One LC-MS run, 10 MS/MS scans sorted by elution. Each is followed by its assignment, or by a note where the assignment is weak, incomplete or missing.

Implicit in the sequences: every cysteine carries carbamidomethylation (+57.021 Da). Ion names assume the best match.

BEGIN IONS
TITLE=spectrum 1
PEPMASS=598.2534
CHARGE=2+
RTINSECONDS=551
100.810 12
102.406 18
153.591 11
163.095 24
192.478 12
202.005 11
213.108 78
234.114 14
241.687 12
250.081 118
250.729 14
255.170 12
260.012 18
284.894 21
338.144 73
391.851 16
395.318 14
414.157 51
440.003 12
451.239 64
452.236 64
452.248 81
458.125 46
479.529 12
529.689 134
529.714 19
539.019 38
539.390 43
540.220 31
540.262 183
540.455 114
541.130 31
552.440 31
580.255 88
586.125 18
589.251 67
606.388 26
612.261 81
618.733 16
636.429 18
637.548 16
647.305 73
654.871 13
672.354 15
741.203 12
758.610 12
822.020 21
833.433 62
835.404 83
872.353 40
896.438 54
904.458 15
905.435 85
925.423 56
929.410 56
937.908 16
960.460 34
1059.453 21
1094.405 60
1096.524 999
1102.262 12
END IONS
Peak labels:
y8 929.410
y9²⁺ +E 529.714
b3 +HEA 338.144
b4 +I 451.239
y6-H3PO4 647.305
y9-H3PO4 960.460
precursor-H2O²⁺ 589.251
Top candidate: HEAISSQES[+79.9663]K
Confidence in the match: 70%
Lower-ranked matches: HEAIS[+79.9663]SQESK (10%); HEAISS[+79.9663]QESK (10%)

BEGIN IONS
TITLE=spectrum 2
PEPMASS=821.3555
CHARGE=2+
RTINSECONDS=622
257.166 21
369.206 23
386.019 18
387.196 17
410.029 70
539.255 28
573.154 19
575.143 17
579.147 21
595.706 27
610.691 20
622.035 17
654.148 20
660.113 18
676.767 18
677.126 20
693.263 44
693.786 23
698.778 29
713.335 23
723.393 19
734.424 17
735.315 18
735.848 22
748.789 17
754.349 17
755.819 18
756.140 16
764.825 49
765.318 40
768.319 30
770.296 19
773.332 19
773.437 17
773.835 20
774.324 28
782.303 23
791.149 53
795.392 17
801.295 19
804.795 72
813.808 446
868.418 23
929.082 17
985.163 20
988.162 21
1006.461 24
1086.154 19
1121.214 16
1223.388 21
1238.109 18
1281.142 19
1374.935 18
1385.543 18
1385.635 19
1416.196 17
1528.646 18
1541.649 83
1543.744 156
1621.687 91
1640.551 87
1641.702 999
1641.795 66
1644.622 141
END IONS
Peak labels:
y13 1385.543
b2 +KQ 257.166
b9 868.418
y14-NH3²⁺ 748.789
b5-NH3 539.255
precursor 1641.702
Top candidate: KQPDSPAGSTTS[+79.9663]EEK
Confidence in the match: 25%
Lower-ranked matches: KQPDSPAGST[+79.9663]TSEEK (15%); KQPDSPAGSTT[+79.9663]SEEK (10%); KQPDS[+79.9663]PAGSTTSEEK (10%); other (40%)

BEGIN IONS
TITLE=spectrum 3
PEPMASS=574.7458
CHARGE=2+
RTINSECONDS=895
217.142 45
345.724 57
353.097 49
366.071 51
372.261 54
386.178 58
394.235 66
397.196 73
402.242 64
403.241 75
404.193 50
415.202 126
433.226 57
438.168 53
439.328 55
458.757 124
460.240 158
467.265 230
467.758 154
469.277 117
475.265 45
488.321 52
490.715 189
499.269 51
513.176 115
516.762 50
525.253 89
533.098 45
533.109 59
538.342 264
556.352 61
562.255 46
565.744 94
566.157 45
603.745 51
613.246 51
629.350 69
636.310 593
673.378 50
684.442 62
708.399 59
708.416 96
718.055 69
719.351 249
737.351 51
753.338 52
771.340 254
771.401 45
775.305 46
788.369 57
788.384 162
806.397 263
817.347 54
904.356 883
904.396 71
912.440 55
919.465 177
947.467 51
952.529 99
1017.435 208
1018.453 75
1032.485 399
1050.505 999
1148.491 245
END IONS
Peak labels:
y3 +PKK 372.261
y5 +PS[+79.9663] 636.310
y7 +ST[+79.9663] 904.356
y8 +I 1017.435
b4 513.176
y6-H3PO4 719.351
y8-H3PO4 919.465
y8-H3PO4²⁺ 460.240
b4-H3PO4 415.202
b8-H3PO4 904.396
precursor-H2O²⁺ 565.744
Top candidate: MIST[+79.9663]PS[+79.9663]PKK
Confidence in the match: 85%
Lower-ranked matches: MIS[+79.9663]TPS[+79.9663]PKK (10%)

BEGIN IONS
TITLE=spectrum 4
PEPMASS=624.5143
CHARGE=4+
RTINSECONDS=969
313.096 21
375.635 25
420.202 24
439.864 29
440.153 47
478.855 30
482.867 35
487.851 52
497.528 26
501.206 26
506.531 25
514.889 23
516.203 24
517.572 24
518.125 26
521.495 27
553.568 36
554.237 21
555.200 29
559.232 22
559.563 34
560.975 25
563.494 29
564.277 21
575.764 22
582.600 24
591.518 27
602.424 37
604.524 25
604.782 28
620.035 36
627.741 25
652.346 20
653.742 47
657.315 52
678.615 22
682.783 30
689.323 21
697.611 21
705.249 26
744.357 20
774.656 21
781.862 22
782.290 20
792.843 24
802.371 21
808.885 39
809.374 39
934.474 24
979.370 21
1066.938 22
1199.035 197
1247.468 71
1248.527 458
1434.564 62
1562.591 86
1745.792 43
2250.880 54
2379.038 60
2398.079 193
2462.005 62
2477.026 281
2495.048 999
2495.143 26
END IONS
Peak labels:
y6 657.315
y11³⁺ 420.202
y14²⁺ +TGA 744.357
y15²⁺ +E 808.885
y16 +E 1745.792
y16³⁺ 582.600
b6²⁺ 375.635
b7²⁺ +E 440.153
b9²⁺ +ET 555.200
b13³⁺ 487.851
b14 +T 1562.591
b15³⁺ +L 559.232
b12-H2O²⁺ 653.742
precursor 2495.048
b15³⁺ iso1 559.563
Top candidate: RDSS[+79.9663]SHEETGASHTLYGHGVCK
Confidence in the match: 35%
Lower-ranked matches: RDS[+79.9663]SSHEETGASHTLYGHGVCK (30%); RDSSS[+79.9663]HEETGASHTLYGHGVCK (25%)

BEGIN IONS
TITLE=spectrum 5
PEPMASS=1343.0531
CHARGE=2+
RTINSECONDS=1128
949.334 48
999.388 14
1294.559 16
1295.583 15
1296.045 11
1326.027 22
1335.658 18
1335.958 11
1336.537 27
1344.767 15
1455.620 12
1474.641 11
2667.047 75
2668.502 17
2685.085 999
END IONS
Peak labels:
b12 1455.620
precursor 2685.085
Top candidate: QLQEDQENNLQDNQTSNSS[+79.9663]PCR
Confidence in the match: 35%
Lower-ranked matches: QLQEDQENNLQDNQTSNS[+79.9663]SPCR (10%); QLQEDQENNLQDNQTS[+79.9663]NSSPCR (10%); other (45%)

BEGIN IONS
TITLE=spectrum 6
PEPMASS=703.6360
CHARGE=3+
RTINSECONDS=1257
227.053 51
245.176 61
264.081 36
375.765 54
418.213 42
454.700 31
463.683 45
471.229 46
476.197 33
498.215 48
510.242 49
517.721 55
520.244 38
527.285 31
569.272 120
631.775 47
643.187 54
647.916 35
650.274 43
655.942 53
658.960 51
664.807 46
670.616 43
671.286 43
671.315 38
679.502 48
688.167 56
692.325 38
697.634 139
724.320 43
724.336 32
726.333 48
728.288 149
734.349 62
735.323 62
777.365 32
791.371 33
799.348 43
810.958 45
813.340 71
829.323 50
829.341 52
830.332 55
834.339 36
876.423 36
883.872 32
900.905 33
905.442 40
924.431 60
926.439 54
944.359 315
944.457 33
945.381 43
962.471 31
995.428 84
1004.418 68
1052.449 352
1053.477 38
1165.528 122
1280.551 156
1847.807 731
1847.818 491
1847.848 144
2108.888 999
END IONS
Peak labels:
y6 728.288
y7 +T 829.341
y8 +D 944.359
y17 1847.807
y18²⁺ +C 1004.418
b6 724.320
b8²⁺ +SP 454.700
b9 +S 995.428
b9²⁺ 498.215
b10 +G 1052.449
b11 +I 1165.528
b12 +D 1280.551
b15²⁺ +TSE 799.348
y8-H2O²⁺ 463.683
y15-H3PO4²⁺ 777.365
b10-H2O²⁺ 517.721
b12-H2O²⁺ 631.775
precursor-H2O³⁺ 697.634
precursor 2108.888
Top candidate: TCPVHESPSGIDTSETS[+79.9663]PK
Confidence in the match: 80%
Lower-ranked matches: TCPVHESPSGIDTSET[+79.9663]SPK (10%); TCPVHESPSGIDTS[+79.9663]ETSPK (5%)

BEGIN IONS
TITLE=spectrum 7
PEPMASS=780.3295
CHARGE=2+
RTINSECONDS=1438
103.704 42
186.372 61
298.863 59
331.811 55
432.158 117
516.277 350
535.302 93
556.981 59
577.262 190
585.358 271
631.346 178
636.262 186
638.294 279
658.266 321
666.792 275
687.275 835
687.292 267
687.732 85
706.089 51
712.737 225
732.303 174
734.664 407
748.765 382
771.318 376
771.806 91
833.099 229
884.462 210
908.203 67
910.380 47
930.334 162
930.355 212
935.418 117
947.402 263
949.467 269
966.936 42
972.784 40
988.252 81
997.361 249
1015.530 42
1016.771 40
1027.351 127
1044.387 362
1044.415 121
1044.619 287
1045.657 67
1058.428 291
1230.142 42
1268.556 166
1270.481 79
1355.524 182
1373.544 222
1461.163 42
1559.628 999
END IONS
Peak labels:
y8 930.355
y9 +N 1044.387
y12 +SEI 1373.544
y12²⁺ 687.275
b9 947.402
y9-NH3 1027.351
y12-H2O 1355.524
y12-H3PO4²⁺ 638.294
b10-H2O 1058.428
precursor-H2O²⁺ 771.318
precursor-NH3²⁺ 771.806
Top candidate: SVSEINSDDELS[+79.9663]GK
Confidence in the match: 85%
Lower-ranked matches: other (15%)

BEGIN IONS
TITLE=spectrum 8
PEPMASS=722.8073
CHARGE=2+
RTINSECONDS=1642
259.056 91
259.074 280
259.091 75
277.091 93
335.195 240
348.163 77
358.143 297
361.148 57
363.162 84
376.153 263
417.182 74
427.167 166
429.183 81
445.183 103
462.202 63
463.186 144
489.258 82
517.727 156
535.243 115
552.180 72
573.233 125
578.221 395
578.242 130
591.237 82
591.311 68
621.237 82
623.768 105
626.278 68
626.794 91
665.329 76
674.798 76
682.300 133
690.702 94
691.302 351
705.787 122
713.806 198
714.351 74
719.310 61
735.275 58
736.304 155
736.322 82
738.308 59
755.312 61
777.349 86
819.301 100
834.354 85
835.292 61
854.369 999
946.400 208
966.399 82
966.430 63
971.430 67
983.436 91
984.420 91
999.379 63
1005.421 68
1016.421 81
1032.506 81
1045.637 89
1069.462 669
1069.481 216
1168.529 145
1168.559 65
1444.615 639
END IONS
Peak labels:
y3 +TSK 335.195
y4 +Y[+79.9663] 578.221
y5 +L 691.302
y6 +Y 854.369
y8 +SQ 1069.462
y9 +V 1168.529
b3 +EM[+15.9949]V 376.153
b4 +S 463.186
b5 +Q 591.237
b2-H2O 259.074
b3-H2O 358.143
b5-H2O 573.233
b6-H2O 736.304
a3 348.163
precursor-H2O²⁺ 713.806
precursor 1444.615
int. M[+15.9949]VSQ 462.202
Top candidate: EM[+15.9949]VSQYLY[+79.9663]TSK
Confidence in the match: 99%
Lower-ranked matches: nothing close

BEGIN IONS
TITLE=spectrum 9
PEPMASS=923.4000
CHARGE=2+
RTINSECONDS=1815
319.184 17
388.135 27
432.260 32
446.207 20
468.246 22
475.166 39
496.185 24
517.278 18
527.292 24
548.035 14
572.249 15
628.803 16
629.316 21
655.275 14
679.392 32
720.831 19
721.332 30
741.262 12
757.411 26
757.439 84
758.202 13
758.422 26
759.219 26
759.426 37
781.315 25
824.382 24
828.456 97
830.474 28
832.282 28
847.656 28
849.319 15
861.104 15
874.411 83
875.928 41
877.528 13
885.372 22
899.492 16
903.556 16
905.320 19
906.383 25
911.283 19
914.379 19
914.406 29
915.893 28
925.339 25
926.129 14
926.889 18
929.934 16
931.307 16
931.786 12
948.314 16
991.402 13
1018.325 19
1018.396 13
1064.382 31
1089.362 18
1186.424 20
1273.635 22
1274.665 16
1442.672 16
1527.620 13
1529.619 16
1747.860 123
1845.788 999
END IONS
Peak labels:
y4 432.260
y7 +PEV 757.411
y8 +A 828.456
y9 +A 899.492
y12 +PNY 1273.635
y13²⁺ +S[+79.9663] 720.831
b9 1018.325
b10 +A 1089.362
b11 +P 1186.424
b14 +EVI 1527.620
b4-H2O 388.135
b5-H3PO4 475.166
b8-H3PO4 849.319
b10-H3PO4 991.402
precursor-H3PO4²⁺ 874.411
precursor-H2O²⁺ 914.379
precursor 1845.788
y13²⁺ iso1 721.332
Top candidate: TSCGS[+79.9663]PNYAAPEVISGR
Confidence in the match: 90%
Lower-ranked matches: nothing close

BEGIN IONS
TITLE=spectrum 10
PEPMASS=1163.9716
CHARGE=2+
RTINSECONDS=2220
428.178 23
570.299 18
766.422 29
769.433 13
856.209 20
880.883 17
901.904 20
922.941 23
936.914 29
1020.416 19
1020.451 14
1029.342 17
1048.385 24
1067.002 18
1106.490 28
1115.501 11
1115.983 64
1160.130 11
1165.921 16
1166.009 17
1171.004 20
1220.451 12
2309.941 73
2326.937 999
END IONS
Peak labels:
y4 570.299
y6 +PV 766.422
y8 +SS[+79.9663] 1020.451
y18²⁺ 1020.416
b12 1220.451
b5-H3PO4 428.178
precursor 2326.937
Top candidate: GTEAS[+79.9663]PPQNNSGSSS[+79.9663]PVFTFR
Confidence in the match: 65%
Lower-ranked matches: GTEAS[+79.9663]PPQNNSGSS[+79.9663]SPVFTFR (15%); other (20%)

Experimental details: The sample analysed here came from Homo sapiens. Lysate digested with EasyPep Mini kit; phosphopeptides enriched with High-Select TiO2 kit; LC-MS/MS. The sample: strain: HEK293T; material: cell lysate; extract: TiO2 phosphopeptide enrichment. Enzymatic digestion was performed using trypsin.